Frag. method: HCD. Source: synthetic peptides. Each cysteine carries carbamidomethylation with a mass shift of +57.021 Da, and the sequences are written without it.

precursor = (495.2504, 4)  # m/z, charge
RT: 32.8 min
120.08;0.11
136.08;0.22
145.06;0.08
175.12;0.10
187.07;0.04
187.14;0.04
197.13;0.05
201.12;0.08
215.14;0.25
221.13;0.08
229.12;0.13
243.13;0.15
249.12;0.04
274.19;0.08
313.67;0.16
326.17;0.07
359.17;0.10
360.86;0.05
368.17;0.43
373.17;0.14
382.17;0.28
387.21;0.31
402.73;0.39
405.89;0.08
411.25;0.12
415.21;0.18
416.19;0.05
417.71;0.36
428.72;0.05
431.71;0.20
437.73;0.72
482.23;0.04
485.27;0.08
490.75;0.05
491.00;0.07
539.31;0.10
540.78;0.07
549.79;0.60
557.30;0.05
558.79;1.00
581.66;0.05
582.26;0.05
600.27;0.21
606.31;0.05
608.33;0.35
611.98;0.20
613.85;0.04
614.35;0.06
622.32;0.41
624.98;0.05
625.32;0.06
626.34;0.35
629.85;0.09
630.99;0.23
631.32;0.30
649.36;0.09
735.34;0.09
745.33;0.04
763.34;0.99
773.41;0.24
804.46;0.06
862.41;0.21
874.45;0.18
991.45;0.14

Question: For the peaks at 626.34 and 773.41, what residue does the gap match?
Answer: A gap of 147.07 fits phenylalanine (F), residue mass 147.07.

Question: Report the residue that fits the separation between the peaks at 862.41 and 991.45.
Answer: The spacing of 129.04 matches glutamate (E), whose residue mass is 129.04.

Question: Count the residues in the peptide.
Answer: It contains 17 residues.

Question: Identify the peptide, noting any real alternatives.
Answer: SGDRPSYVELTFSQHVR, probability 0.99

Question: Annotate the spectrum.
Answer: 175.12 -> y(1) +R, 274.19 -> y(2) +V, 411.25 -> y(3) +H, 539.31 -> y(4) +Q, 626.34 -> y(5) +S, 313.67 -> y(5)^2+, 773.41 -> y(6) +F, 387.21 -> y(6)^2+, 874.45 -> y(7) +T, 437.73 -> y(7)^2+, 558.79 -> y(9)^2+ +EL, 608.33 -> y(10)^2+ +V, 405.89 -> y(10)^3+, 611.98 -> y(15)^3+, 630.99 -> y(16)^3+ +G, 145.06 -> b(2) +SG, 416.19 -> b(4) +DR, 600.27 -> b(6) +PS, 763.34 -> b(7) +Y, 382.17 -> b(7)^2+, 862.41 -> b(8) +V, 431.71 -> b(8)^2+, 991.45 -> b(9) +E, 428.72 -> y(7)-H2O^2+, 485.27 -> y(8)-H2O^2+, 549.79 -> y(9)-H2O^2+, 582.26 -> b(6)-H2O, 745.33 -> b(7)-H2O, 373.17 -> b(7)-H2O^2+, 735.34 -> a(7), 490.75 -> prec-H2O^4+, 491.00 -> prec-NH3^4+, 187.14 -> int. LT-CO, 197.13 -> int. LT-H2O, 201.12 -> int. VE-CO, 215.14 -> int. LT, 221.13 -> int. TF-CO, 229.12 -> int. VE, 243.13 -> int. EL, 249.12 -> int. TF, 120.08 -> imm. F, 136.08 -> imm. Y, 631.32 -> y(16)^3+ isotope

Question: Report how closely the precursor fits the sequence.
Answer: The m/z calculates to 495.2499, so the error is +1.0 ppm.

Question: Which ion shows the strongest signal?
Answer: Peak at m/z 558.79, assigned y(9)^2+: the last 9 residues (ELTFSQHVR), charge 2+.